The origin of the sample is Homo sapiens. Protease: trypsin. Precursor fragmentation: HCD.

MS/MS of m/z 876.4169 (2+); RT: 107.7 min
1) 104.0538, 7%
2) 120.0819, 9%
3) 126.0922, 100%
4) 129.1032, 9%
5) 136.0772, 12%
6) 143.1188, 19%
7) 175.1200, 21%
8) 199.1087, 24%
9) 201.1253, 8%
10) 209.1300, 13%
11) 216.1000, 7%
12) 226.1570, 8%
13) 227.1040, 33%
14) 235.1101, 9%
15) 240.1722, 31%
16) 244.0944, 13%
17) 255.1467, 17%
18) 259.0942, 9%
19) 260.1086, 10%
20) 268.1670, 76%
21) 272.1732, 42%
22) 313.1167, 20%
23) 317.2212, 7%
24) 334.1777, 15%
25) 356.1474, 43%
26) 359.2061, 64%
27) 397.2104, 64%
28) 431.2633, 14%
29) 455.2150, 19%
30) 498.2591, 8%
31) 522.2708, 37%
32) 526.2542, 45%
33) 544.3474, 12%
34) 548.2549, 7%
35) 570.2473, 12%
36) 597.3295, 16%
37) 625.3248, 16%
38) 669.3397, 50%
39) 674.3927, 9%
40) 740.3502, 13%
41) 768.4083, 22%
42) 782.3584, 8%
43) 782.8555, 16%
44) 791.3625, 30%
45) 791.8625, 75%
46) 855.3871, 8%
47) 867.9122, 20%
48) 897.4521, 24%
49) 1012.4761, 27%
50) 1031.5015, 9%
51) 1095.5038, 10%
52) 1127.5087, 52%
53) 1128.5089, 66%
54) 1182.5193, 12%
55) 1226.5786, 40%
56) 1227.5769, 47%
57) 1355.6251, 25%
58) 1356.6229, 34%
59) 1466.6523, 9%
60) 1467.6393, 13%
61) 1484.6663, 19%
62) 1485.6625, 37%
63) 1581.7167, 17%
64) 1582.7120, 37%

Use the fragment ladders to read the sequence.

The 2+ precursor at m/z 876.4169 corresponds to a neutral mass of 1750.819 Da.

y series, read from the C-terminus, beginning at water plus a proton (19.018):
y1 175.1200: +156.1022 = R
y2 272.1732: +97.0532 = P
y3 359.2061: +87.0329 = S
y4 522.2708: +163.0647 = Y
y5 669.3397: +147.0689 = F
y6 768.4083: +99.0686 = V
y7 897.4521: +129.0438 = E
y8 1012.4761: +115.0240 = D
y9 1127.5087: +115.0326 = D
y10 1226.5786: +99.0699 = V
y11 1355.6251: +129.0465 = E
y12 1484.6663: +129.0412 = E
y13 1581.7167: +97.0504 = P
How far from the last y ion to MH+? 170.11 = tentatively A + V, or G + L/I, order unknown

The b series goes from the N-terminus, and its starting value is a proton (1.007):
b 268.1670: +267.1597 = a gap, left open
b 397.2104: +129.0434 = E
b 526.2542: +129.0438 = E
b 625.3248: +99.0706 = V
b 740.3502: +115.0254 = D

Together the steps give [gap 170.11]PEEVDDEVFYSPR, with each open stretch written as its mass.

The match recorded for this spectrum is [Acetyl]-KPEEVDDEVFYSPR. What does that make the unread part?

170.11 = [Acetyl]-K (calculated 170.106)
The peptide's calculated mass is 1750.805 Da.

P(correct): 0.95
Ions assigned: 268.17 = b2, 1128.51 = y9 isotope, 397.21 = b3, 359.21 = y3, 1127.51 = y9, 669.34 = y5, 1227.58 = y10 isotope, 526.25 = b4, 356.15 = internal PEE, 272.17 = y2, 1226.58 = y10, 522.27 = y4, 1356.62 = y11 isotope, 227.10 = internal PE, 240.17 = a2, 791.36 = y13++, 1012.48 = y8, 1355.63 = y11, 897.45 = y7, 199.11 = internal PE-CO, 768.41 = y6, 175.12 = y1, 455.22 = internal PEEV, 143.12 = a1, 1484.67 = y12, 1581.72 = y13, 255.15 = y2-NH3, 782.86 = y13-NH3++, 597.33 = a5, 625.32 = b5, 1467.64 = y12-NH3, 740.35 = b6, 136.08 = imm. Y, 570.25 = internal PEEVD, 120.08 = imm. F, 259.09 = internal EE, 1466.65 = y12-H2O, 498.26 = a4, 782.36 = y13-H2O++